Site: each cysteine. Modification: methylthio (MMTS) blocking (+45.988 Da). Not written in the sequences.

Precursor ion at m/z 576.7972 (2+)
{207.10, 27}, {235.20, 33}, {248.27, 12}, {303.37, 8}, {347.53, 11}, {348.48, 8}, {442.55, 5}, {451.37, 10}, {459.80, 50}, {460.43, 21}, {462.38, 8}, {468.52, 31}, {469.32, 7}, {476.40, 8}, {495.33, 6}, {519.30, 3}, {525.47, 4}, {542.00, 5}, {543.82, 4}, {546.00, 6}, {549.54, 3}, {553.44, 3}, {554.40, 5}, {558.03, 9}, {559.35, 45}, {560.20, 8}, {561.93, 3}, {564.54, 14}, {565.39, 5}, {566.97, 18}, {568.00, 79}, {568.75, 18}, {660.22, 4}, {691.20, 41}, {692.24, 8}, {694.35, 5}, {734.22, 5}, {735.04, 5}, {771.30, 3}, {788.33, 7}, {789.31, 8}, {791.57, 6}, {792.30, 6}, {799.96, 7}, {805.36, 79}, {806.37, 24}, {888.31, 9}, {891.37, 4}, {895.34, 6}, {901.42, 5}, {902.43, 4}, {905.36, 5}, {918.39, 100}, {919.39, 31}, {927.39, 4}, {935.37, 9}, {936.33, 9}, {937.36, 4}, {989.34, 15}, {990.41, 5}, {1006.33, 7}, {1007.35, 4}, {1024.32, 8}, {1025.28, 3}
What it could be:
  YALNNTEVTK (prob. 99%)
Molecular formula: C50H81N13O18
Theoretical neutral mass: 1151.5823 Da
Mass error: -2.1 ppm
Share of listed intensity explained: 62%
Backbone bonds with an ion: 6 of 9
Protein match: 40S ribosomal protein S4 (BEMITA_LOCUS11455, A0A9P0G4P5)
Organism: Bemisia tabaci
Measured neutral mass: 1151.580 Da
Order taken from the database: Y1-A2, N5-T6, T9-K10
What each peak is:
918.39 → y8
805.36 → y7
568.00 → p-H2O^2+
459.80 → y8^2+
559.35 → b5-NH3 or y5-H2O
691.20 → y6
235.20 → b2
919.39 → y8 isotope
207.10 → a2
989.34 → y9 or b9-NH3
248.27 → y2
347.53 → y3
888.31 → b8-NH3
476.40 → y4
462.38 → b4
789.31 → b7-NH3
692.24 → y6 isotope
901.42 → y8-NH3
905.36 → b8

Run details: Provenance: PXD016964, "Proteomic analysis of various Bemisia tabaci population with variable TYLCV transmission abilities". The sample is from Bemisia tabaci. The sample: material: whole adult insects; medium: cotton seedlings. Protein cleavage by trypsin. MS instrument: LTQ Orbitrap Velos. The fragment scans are low resolution (about ±0.5 m/z).